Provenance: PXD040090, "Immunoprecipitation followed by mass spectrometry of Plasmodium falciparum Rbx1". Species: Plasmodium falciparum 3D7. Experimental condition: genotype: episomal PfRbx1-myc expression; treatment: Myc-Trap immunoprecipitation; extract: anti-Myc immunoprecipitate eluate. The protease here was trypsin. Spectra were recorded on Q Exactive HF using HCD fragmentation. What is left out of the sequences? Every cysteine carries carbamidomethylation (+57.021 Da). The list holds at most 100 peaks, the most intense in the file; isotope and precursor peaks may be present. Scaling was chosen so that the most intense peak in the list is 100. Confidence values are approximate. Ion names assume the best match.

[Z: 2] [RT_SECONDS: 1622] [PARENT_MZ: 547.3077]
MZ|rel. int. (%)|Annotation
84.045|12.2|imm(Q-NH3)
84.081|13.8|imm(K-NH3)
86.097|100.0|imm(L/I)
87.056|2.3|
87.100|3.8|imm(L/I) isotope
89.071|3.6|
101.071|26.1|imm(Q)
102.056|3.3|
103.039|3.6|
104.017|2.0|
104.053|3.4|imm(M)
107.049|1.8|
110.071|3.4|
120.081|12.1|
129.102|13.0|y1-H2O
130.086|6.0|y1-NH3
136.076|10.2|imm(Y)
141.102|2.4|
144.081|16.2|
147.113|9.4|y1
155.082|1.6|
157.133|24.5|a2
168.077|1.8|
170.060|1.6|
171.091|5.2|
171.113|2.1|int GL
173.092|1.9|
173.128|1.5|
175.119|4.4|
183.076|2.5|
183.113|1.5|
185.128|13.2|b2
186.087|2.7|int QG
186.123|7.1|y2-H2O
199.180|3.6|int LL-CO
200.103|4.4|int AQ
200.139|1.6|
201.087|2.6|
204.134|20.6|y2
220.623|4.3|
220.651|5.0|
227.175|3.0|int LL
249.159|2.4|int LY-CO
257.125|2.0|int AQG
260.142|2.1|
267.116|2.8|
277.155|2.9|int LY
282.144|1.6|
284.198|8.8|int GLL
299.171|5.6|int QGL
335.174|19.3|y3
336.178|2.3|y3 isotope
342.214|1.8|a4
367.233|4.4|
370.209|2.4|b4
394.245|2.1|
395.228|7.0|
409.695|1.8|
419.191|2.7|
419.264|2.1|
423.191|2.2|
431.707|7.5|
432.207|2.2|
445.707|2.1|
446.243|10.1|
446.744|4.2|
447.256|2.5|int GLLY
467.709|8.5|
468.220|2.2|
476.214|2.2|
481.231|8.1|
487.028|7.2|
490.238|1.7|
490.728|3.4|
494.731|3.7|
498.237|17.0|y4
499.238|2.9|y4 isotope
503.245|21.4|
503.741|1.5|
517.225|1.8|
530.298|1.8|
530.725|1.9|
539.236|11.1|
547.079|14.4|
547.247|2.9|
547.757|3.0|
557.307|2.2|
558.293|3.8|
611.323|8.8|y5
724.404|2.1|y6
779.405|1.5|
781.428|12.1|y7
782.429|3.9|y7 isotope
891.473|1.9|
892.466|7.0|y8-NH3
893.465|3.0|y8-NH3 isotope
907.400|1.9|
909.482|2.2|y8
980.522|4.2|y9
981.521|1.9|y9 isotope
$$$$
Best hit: LAQGLLYMGK
P(correct): 0.99
Modifications: none | Theoretical neutral mass: 1092.6002 Da | Matched intensity: 61% | Cleavages seen: 9 of 9 | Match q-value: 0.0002 | Protein: 26S proteasome regulatory subunit RPN1, putative (PF3D7_0205900, O96153) | Order taken from the database: none